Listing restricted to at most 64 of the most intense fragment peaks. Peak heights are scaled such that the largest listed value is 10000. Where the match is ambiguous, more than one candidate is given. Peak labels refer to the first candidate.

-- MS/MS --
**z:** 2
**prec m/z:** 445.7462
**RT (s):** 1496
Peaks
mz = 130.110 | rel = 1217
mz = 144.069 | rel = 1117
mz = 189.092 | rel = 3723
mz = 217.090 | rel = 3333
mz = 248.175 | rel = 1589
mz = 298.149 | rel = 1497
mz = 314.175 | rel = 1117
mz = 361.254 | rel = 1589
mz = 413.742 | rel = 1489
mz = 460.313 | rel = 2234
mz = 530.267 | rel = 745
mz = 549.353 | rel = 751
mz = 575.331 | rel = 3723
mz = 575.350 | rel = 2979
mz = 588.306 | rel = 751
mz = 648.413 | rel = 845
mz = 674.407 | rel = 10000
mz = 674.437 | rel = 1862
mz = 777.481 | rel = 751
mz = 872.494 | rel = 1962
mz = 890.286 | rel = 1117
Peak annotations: 189.092: a2, 217.090: b2, 298.149: b3-H2O, 314.175: internal VDV, 361.254: y3, 460.313: y4, 575.331: y5, 674.407: y6
Sequences that fit:
#1 DTVDVLTK (confidence 99%)
Chemical formula: C38H67N9O15
Calculated mass: 889.4757 Da
Precursor mass error: +2.5 ppm
Bond coverage: 4 of 7
Neutral mass: 889.478 Da

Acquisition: The study covers Arabidopsis thaliana and Zea mays. The peptides come from proteins digested with trypsin. Run on TripleTOF 5600.